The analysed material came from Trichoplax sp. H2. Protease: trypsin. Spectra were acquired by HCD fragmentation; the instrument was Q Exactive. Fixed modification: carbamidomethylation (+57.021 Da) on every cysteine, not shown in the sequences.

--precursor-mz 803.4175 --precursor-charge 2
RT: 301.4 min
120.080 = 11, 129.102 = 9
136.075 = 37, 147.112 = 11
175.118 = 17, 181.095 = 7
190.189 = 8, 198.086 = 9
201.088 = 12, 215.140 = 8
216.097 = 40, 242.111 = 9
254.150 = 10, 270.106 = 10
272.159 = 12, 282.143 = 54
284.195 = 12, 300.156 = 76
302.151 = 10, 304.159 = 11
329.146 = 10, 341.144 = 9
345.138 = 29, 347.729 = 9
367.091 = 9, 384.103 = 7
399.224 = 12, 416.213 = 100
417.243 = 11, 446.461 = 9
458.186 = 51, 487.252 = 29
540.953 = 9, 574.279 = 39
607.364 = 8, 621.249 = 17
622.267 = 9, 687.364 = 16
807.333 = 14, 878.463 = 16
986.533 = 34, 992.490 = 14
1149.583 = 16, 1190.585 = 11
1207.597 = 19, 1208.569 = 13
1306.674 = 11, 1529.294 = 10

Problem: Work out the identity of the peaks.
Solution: 416.213: int(TNTV) | 300.156: b3 | 282.143: b3-H2O | 1207.597: y10 | 175.118: y1 | 878.463: y7 | 201.088: b2 | 272.159: a3 | 399.224: b4 | 304.159: y2 | 1190.585: y10-NH3 | 417.243: y3 | 120.080: imm. F | 1306.674: y11

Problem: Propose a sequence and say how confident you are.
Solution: [+42.0106]-ASVVNTNTVNFLER
Confidence: very high, 99%

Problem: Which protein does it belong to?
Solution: 26S proteasome non-ATPase regulatory subunit 13 (TRIADDRAFT_64377, B3SC01, Trichoplax adhaerens), residues 2 to 15.

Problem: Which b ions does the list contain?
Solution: b2, b3 and b4.

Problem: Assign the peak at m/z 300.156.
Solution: The peak at m/z 300.156 is the ion b3, which here means the first 3 residues (ASV), charge 1+.

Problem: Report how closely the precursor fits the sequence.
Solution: The calculated m/z equals 803.4152; accordingly, the error equals +2.9 ppm.